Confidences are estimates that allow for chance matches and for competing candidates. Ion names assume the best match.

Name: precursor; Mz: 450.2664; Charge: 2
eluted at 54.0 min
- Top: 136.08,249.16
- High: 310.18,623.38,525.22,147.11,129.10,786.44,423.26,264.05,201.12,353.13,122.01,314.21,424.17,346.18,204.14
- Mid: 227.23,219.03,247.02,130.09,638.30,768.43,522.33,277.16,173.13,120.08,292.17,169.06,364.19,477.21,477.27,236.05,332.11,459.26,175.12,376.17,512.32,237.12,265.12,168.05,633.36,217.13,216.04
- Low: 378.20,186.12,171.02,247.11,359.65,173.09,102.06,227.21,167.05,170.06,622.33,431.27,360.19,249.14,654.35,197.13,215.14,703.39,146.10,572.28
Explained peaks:
- y1-18, 129.10
- y1-17, 130.09
- imm(Y), 136.08
- y1, 147.11
- int. TV-28, 173.13
- int. TV, 201.12
- int. YT-28, 237.12
- int. YT-18, 247.11
- a2, 249.16
- int. YT, 265.12
- b2, 277.16
- y2-18, 292.17
- y2, 310.18
- int. TVI, 314.21
- int. YTV-18, 346.18
- b3-18, 360.19
- int. YTV, 364.19
- b3, 378.20
- y3, 423.26
- b4-18, 459.26
- b4, 477.27
- y4, 522.33
- y5, 623.38
- y6-18, 768.43
- y6, 786.44
ID: LYTVIYK [0.99]
PTMs: none; Elemental formula: C45H70N8O11; Theoretical neutral mass: 898.5164 Da; Precursor mass error: +2.0 ppm; Share of listed intensity explained: 63%; Bonds covered: 6 of 6; Organism: Danio rerio; Precursor neutral mass: 898.518 Da; Order taken from the database: none

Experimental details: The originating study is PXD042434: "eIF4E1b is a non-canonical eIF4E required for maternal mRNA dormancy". Species: Danio rerio. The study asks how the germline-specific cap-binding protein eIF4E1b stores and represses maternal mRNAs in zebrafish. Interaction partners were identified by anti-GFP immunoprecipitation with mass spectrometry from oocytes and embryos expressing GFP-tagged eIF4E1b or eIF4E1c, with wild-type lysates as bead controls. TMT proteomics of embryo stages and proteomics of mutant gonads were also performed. Digest: trypsin. These are HCD spectra.